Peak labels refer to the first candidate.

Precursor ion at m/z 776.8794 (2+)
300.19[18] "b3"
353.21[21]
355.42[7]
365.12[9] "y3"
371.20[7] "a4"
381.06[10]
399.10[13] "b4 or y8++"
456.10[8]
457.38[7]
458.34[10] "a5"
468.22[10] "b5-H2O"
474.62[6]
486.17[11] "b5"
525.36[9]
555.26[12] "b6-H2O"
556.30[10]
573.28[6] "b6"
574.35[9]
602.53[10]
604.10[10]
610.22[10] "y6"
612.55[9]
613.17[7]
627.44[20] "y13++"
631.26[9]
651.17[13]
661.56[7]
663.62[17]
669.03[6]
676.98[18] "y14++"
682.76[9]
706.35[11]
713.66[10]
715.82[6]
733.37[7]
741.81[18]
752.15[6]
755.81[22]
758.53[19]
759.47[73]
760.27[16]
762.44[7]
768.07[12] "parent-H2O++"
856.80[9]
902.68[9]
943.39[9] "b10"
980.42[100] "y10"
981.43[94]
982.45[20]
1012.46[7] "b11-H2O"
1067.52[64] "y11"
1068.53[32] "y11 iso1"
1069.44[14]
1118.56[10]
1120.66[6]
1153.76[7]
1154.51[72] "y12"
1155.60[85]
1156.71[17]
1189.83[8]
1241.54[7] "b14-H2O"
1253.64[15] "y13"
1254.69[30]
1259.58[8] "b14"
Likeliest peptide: EAVVSSPSDASSAAFK
Reliability: near certain
Monoisotopic mass: 1551.7417 Da | Error: +1.7 ppm | Matched intensity: 40% | Backbone bonds with an ion: 8 of 15 | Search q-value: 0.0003 | From protein: GST N-terminal domain-containing protein (KP509_06G069600, A0A8T2UPU3) | Species: Ceratopteris richardii | Observed mass: 1551.744 Da | Order not fixed by the main ion series: E1-A2, P7-A10, S11-A13, F15-K16

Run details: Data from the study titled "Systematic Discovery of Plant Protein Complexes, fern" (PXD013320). The sample material stems from Ceratopteris richardii. Sample details: run type: fraction series; material: frond extract; extract: native extract, size exclusion chromatography. Protease for the digest: trypsin. The mass spectrometer used for acquisition was Orbitrap Fusion. Fragment m/z values are accurate only to about 0.5.